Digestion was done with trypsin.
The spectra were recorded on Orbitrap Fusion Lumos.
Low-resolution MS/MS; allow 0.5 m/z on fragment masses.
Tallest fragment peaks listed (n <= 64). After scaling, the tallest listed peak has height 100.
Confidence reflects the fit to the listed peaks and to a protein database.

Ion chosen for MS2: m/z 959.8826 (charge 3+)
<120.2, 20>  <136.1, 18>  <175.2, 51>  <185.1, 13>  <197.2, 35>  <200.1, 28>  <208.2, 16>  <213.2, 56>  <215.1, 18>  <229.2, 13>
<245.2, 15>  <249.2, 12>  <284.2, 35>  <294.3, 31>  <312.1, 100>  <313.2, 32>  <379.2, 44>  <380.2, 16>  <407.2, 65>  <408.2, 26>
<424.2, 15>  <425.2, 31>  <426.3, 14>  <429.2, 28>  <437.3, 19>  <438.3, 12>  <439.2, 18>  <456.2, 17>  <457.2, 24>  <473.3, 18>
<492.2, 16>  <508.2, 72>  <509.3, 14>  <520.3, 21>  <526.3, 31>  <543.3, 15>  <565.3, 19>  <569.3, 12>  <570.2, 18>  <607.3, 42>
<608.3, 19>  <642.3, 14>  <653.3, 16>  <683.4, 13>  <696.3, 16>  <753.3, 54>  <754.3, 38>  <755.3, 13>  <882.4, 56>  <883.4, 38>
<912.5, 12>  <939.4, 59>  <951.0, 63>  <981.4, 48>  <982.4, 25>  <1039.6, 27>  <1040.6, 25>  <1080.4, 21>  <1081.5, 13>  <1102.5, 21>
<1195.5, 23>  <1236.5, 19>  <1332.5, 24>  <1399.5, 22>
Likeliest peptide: EVLNVPVIPLLGSVQRQNRLQMVM(+15.99)K - tentative, 45%
Neutral mass: 2876.626 Da
Peak annotations: 294.3 [y2 +M(+15.99)K], 197.2 [y3^2 +V], 229.2 [b2 +EV], 456.2 [b4 +LN], 439.2 [b4-NH3]